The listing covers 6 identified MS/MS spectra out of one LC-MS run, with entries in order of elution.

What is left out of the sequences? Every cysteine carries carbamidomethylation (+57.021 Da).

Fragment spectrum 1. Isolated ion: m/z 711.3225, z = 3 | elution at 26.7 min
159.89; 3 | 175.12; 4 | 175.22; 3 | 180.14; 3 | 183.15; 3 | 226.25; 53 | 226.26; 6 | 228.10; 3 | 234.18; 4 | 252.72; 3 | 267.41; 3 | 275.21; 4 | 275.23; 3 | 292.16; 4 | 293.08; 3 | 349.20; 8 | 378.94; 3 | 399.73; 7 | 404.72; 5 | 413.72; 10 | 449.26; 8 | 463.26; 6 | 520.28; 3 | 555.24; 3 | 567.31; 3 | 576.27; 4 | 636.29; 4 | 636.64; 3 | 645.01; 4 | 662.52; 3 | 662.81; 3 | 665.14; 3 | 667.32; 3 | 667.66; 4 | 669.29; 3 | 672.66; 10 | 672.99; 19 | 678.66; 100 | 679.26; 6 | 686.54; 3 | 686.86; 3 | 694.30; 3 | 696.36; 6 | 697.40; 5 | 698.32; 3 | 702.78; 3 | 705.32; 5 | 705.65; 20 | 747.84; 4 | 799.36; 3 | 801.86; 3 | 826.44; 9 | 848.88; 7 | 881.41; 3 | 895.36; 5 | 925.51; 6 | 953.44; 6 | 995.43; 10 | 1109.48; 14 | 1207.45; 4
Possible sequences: {"RKPISDEVNDS(ph)DEEYKK": 0.90}
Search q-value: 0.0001
Precursor neutral mass: 2130.946 Da
Stretches of unproven order: R1-D6, D10-D12, E14-Y15
Identified fragments: 275.21 y2, 292.16 int(YK), 349.20 b6²⁺, 404.72 b7-H2O²⁺, 413.72 b7²⁺, 463.26 b8²⁺, 520.28 b9²⁺, 555.24 y9-H3PO4²⁺, 567.31 y4, 669.29 y11-H3PO4²⁺, 678.66 p-H3PO4³⁺, 696.36 y5, 697.40 b6, 705.32 p-H2O³⁺, 705.65 p-NH3³⁺, 826.44 b7, 925.51 b8, 995.43 y8-H3PO4, 1109.48 y9-H3PO4, 1207.45 y9

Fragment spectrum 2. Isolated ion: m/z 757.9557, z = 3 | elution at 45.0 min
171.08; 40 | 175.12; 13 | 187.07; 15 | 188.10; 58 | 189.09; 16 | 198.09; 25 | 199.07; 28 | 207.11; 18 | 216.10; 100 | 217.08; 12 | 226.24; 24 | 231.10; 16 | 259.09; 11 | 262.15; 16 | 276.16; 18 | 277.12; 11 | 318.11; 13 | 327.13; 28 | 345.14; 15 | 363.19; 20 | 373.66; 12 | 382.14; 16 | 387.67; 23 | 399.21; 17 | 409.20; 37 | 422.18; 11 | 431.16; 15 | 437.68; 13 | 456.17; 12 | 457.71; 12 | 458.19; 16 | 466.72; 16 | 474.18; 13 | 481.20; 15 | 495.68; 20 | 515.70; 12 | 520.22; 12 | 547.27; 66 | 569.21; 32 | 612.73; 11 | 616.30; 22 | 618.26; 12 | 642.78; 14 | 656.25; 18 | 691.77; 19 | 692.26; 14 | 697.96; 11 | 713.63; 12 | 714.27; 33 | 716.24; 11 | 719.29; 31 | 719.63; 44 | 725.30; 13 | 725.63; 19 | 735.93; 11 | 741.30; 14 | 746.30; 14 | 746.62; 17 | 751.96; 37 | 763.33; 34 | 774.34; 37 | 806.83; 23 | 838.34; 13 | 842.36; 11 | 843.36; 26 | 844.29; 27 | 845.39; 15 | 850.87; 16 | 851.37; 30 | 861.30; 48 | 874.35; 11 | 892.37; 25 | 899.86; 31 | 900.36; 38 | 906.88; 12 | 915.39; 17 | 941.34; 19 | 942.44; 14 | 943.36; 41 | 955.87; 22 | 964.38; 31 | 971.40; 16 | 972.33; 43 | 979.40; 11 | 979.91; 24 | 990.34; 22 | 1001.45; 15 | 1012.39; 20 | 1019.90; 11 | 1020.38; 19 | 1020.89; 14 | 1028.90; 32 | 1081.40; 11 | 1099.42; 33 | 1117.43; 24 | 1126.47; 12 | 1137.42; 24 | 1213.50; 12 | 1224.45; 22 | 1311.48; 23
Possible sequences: {"ESNS(ph)VHQVSSFEM(ox)S(ph)PSSEK": 0.90, "ES(ph)NSVHQVSSFEM(ox)S(ph)PSSEK": 0.05}
The fragments leave the site open.
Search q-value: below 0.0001
Precursor neutral mass: 2270.845 Da
Stretches of unproven order: E1-S2, N3-V5, H6-V8, P15-S16, E18-K19
Identified fragments, taking the likeliest candidate: 189.09 a2, 199.07 b2-H2O, 217.08 b2, 276.16 y2, 363.19 y3, 431.16 y7²⁺, 495.68 y8²⁺, 515.70 b9-H2O²⁺, 520.22 y9-H3PO4²⁺, 547.27 y5, 569.21 y9²⁺, 612.73 y10²⁺, 616.30 y6-H3PO4, 656.25 y11²⁺, 714.27 y6, 716.24 b6-H2O, 725.30 p-H3PO4³⁺, 725.63 p-H3PO4³⁺ isotope, 751.96 p-H2O³⁺, 763.33 y7-H3PO4, 838.34 y14²⁺, 844.29 b7-H2O, 861.30 y7, 892.37 y8-H3PO4, 943.36 b8-H2O, 972.33 y8-H2O, 979.40 y17-H3PO4²⁺, 990.34 y8, 1117.43 b10-H2O, 1126.47 y10-H3PO4, 1137.42 y9, 1213.50 y11-H3PO4, 1224.45 y10, 1311.48 y11

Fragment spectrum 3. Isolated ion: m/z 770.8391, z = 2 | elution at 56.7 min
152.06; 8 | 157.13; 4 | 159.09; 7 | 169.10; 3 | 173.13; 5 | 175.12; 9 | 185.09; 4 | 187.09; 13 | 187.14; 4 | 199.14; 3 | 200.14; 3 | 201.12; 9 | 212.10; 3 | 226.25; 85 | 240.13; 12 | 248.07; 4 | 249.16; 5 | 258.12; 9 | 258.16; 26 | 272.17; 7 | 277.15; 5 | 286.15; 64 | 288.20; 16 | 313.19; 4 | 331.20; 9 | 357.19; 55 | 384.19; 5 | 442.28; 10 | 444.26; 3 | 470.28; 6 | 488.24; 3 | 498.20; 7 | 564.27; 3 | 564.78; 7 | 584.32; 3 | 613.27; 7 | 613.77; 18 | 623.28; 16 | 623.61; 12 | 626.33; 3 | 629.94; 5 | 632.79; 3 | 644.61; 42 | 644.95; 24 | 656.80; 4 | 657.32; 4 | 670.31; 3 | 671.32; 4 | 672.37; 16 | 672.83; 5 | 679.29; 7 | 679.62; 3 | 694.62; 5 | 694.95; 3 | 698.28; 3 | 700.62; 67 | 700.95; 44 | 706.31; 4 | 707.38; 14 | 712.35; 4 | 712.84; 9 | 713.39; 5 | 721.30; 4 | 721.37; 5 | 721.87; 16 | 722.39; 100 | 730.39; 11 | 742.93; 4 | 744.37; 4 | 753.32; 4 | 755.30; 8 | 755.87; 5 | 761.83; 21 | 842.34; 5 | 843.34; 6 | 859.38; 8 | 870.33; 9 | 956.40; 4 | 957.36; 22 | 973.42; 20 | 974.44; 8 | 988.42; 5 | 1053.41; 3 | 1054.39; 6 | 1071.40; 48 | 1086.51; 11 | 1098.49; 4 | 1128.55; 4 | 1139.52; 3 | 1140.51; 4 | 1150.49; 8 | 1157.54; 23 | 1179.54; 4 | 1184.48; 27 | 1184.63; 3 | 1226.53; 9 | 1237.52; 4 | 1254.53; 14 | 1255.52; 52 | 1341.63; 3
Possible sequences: {"VWAINSDGAES(ph)PSK": 0.95}
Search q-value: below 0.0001
Precursor neutral mass: 1539.664 Da
Stretches of unproven order: A9-E10, P12-K14
Identified fragments: 159.09 immonium W, 258.16 a2, 286.15 b2, 313.19 y3-H2O, 331.20 y3, 357.19 b3, 442.28 a4, 470.28 b4, 498.20 y4, 584.32 b5, 657.32 y7-H3PO4, 698.28 y6, 721.30 y13²⁺, 755.30 y7, 761.83 p-H2O²⁺, 859.38 y9-H3PO4, 870.33 y8, 957.36 y9, 973.42 y10-H3PO4, 1071.40 y10, 1086.51 y11-H3PO4, 1157.54 y12-H3PO4, 1184.48 y11, 1237.52 y12-H2O, 1255.52 y12

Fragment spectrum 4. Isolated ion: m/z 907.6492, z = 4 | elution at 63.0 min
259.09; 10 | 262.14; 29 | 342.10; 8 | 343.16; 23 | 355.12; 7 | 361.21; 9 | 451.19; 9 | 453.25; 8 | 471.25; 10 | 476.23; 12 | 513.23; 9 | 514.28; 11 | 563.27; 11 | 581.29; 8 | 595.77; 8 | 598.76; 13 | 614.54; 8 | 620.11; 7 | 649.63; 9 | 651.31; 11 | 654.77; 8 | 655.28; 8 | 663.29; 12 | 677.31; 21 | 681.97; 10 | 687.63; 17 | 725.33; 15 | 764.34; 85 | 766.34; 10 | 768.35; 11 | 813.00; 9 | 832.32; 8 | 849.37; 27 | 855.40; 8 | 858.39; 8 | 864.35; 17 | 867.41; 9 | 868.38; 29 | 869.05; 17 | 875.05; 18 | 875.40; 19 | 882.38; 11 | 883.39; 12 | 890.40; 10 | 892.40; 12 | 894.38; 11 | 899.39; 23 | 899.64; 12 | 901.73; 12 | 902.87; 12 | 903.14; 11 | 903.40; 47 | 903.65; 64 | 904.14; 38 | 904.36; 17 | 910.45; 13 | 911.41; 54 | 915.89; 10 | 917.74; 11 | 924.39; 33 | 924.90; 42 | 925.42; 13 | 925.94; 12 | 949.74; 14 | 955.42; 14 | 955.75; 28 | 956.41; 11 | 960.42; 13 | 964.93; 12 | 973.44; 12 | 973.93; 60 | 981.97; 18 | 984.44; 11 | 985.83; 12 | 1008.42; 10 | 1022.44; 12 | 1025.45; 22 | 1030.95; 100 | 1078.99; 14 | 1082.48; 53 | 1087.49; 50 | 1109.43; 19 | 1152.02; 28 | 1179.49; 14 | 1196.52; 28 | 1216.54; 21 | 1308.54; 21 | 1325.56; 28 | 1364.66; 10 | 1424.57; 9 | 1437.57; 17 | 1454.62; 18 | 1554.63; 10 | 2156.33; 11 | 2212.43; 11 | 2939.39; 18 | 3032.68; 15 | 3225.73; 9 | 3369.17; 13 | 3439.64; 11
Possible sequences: {"DQVKS(ph)PETSTQVHNSEVNIEENGNFSNSDVDK": 0.95}
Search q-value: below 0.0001
Precursor neutral mass: 3626.568 Da
Stretches of unproven order: D1-V3, S5-E7, T8-S15, D31-K32
Identified fragments: 259.09 int(EE), 262.14 y2, 343.16 b3, 361.21 y3, 453.25 b4-H2O, 471.25 b4, 476.23 y4, 513.23 y9²⁺, 563.27 y5, 598.76 y11²⁺, 649.63 b17³⁺, 654.77 y12-NH3²⁺, 655.28 y12-NH3²⁺ isotope, 663.29 y12²⁺, 677.31 y6, 687.63 b18³⁺, 725.33 b19³⁺, 764.34 y7, 768.35 b20³⁺, 849.37 b22³⁺, 864.35 b7, 867.41 b8-H3PO4, 868.38 b23³⁺, 875.40 b16-H3PO4²⁺, 882.38 y16-NH3²⁺, 894.38 y8-NH3, 903.14 p-H2O⁴⁺, 903.40 p-NH3⁴⁺, 903.65 p-NH3⁴⁺ isotope, 911.41 y8, 915.89 b16-NH3²⁺, 924.39 b16²⁺, 924.90 b16²⁺ isotope, 955.42 y17²⁺, 964.93 b17-H2O²⁺, 973.93 b17²⁺, 981.97 b18-H3PO4²⁺, 984.44 b26³⁺, 1008.42 y9-NH3, 1022.44 b27³⁺, 1025.45 y9, 1030.95 b18²⁺, 1078.99 b19-NH3²⁺, 1082.48 y10, 1087.49 b19²⁺, 1152.02 b20²⁺, 1179.49 y11-NH3, 1196.52 y11, 1216.54 b21²⁺, 1308.54 y12-NH3, 1325.56 y12, 1437.57 y13-NH3, 1454.62 y13

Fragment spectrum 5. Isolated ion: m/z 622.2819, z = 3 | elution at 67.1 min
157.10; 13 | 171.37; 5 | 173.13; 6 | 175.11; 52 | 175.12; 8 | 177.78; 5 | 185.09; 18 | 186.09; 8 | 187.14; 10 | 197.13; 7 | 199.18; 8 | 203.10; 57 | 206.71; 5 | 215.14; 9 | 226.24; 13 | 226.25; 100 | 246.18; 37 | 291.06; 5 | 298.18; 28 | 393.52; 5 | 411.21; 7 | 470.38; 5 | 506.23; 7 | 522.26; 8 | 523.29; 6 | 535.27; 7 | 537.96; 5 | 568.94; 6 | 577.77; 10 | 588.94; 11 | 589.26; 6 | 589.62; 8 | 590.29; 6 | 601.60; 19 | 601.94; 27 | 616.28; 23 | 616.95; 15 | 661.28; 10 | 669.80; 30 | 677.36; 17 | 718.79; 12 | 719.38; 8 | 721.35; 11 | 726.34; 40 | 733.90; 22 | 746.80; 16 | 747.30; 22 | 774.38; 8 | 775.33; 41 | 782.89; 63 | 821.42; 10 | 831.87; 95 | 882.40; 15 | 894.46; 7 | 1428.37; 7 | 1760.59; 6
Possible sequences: {"TTLLDS(ph)PKLNS(ph)SSDVK": 0.95}
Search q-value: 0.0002
Precursor neutral mass: 1863.824 Da
Stretches of unproven order: P7-S11, S12-D14, V15-K16
Identified fragments: 175.11 a2, 185.09 b2-H2O, 187.14 int(TL-CO), 197.13 int(TL-H2O), 203.10 b2, 215.14 int(TL), 246.18 y2, 298.18 b3-H2O, 506.23 int(S(ph)PKL), 535.27 y5, 577.77 y10²⁺, 589.62 p-H3PO4³⁺, 616.28 p-H2O³⁺, 661.28 y11²⁺, 669.80 y12-H3PO4²⁺, 718.79 y12²⁺, 726.34 y13-H3PO4²⁺, 775.33 y13²⁺, 782.89 y14-H3PO4²⁺, 831.87 y14²⁺, 882.40 y15²⁺

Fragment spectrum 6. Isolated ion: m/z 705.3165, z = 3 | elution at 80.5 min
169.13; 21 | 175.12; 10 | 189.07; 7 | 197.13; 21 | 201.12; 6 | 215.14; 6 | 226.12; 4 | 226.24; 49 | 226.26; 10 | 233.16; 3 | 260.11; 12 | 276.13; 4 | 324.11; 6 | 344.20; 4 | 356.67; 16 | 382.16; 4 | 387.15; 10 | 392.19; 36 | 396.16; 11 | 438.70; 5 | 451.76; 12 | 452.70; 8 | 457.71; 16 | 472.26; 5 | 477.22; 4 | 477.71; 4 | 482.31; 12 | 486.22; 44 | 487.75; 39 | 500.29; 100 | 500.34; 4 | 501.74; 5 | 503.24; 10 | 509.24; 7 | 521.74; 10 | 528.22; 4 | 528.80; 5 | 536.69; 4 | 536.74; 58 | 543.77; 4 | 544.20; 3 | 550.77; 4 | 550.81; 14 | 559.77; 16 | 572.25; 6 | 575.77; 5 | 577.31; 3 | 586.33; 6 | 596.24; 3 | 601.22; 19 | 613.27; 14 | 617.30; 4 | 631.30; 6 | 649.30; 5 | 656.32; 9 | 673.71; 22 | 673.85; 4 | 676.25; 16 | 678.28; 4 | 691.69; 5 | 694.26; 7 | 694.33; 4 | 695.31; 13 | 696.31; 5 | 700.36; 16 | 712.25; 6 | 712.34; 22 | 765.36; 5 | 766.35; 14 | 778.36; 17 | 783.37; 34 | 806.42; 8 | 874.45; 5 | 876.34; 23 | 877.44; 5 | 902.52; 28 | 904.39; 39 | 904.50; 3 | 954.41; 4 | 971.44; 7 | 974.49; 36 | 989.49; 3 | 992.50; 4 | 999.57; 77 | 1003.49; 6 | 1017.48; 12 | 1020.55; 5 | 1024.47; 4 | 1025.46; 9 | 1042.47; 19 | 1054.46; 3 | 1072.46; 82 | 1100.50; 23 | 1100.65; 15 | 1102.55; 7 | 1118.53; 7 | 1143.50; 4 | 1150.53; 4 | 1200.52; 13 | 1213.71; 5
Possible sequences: {"QQNQGGVAMGAPVFQGGMT(ph)R": 0.99}
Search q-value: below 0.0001
Precursor neutral mass: 2112.928 Da
Stretches of unproven order: Q1-G6, P12-V13, F14-Q15, G17-T19
Identified fragments: 175.12 y1, 226.12 int(GAP), 260.11 int(AMG), 344.20 int(PVF), 472.26 int(PVFQ), 487.75 y9-H3PO4²⁺, 503.24 y5-H3PO4, 528.22 y9-NH3²⁺, 536.74 y9²⁺, 544.20 y4, 572.25 y10²⁺, 596.24 b6-NH3, 601.22 y5, 613.27 b6, 617.30 y12-H3PO4²⁺, 631.30 y6-H3PO4, 694.33 b7-H2O, 695.31 b7-NH3, 712.25 y6-NH3, 712.34 b7, 765.36 b8-H2O, 766.35 b8-NH3, 778.36 y7-H3PO4, 783.37 b8, 876.34 y7, 877.44 y8-H3PO4, 954.41 b10-NH3, 971.44 b10, 974.49 y9-H3PO4, 1024.47 b11-H2O, 1025.46 b11-NH3, 1042.47 b11, 1054.46 y9-H2O, 1072.46 y9, 1102.55 y11-H3PO4, 1143.50 y10, 1200.52 y11

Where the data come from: The sample analysed here came from Arabidopsis thaliana. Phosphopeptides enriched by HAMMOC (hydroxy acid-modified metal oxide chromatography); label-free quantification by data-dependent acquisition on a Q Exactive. Digest: trypsin. Instrument and fragmentation method: Q Exactive, HCD.